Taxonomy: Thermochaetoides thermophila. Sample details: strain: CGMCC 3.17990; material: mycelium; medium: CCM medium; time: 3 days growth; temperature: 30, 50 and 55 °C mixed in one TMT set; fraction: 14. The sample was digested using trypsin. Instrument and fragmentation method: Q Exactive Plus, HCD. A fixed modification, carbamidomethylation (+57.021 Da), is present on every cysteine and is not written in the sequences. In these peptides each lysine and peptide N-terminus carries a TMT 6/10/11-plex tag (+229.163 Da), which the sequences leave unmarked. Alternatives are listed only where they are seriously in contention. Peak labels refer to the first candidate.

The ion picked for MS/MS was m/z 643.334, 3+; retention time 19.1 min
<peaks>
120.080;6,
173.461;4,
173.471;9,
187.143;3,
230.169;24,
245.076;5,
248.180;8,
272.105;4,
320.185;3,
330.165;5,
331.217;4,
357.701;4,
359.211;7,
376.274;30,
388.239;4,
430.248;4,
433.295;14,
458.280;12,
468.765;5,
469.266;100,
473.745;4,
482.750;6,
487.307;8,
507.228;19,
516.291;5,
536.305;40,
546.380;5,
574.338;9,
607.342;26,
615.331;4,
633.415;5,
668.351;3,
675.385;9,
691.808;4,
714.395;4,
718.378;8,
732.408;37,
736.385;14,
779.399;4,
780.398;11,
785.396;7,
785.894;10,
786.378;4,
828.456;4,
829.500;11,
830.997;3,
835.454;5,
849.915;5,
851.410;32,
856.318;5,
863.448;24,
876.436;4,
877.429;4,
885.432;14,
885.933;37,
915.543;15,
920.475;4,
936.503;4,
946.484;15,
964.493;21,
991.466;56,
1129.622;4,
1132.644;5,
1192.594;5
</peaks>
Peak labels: 376.274 (y1 +K) | 536.305 (y2 +C) | 607.342 (y3 +A) | 736.385 (y4 +E) | 851.410 (y5 +D) | 482.750 (y6^2 +L) | 388.239 (b2 +AS) | 487.307 (b3 +V) | 574.338 (b4 +S) | 675.385 (b5 +T) | 732.408 (b6 +G) | 863.448 (b7 +M) | 964.493 (b8 +T) | 1192.594 (b10 +LD) | 718.378 (y4-18) | 473.745 (y6-18^2) | 714.395 (b6-18) | 946.484 (b8-18) | 835.454 (a7) | 936.503 (a8) | 330.165 (internal TLD) | 230.169 (intact tag)
Suggested sequence: ASVSTGMTLDEACK
Estimated confidence: 0.99
Also possible: nothing close
PTMs: only the fixed ones | Chemical formula: C74[13C]8H140N18[15N]2O28S2 | Explained intensity: 43% | Cleavages seen: 12 of 13 | Source protein: Mitochondrial import inner membrane translocase subunit TIM16 (CTHT_0044620, G0S956) | Position in protein: 49-62 | Precursor neutral mass: 1926.980 Da